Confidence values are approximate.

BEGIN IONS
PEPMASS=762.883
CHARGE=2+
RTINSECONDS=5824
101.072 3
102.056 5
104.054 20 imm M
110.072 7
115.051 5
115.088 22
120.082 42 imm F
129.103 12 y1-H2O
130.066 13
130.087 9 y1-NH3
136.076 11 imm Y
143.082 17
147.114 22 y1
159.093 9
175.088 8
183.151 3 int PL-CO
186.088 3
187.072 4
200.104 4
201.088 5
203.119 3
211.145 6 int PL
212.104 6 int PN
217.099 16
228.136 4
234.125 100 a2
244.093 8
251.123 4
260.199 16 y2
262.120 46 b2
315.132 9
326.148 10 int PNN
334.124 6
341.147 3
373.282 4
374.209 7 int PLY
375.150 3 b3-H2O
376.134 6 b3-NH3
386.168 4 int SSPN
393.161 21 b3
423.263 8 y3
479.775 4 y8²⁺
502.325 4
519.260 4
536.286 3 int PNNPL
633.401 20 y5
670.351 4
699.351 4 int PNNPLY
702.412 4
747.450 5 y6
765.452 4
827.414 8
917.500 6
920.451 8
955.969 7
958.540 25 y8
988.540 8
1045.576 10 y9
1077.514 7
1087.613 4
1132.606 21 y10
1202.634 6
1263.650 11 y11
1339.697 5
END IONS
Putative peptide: NFMSSPNNPLYLK (confidence 0.99)
PTMs: none | Formula: C69H105N17O20S | Theoretical neutral mass: 1523.7442 Da | Matched intensity: 66% | Bond coverage: 9 of 12 | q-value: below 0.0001 | Protein: Nuclear pore protein (CAALFM_C201220WA, A0A1D8PGB0) | Protein positions: 559-571

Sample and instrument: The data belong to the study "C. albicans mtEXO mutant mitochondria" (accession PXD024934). In terms of species, the sample is from Candida albicans. Sample conditions: material: isolated mitochondria; extract: FASP trypsin digest. The protein sample was treated with trypsin for digestion. Mass spectrometer: LTQ Orbitrap Elite. Fragmentation method: HCD.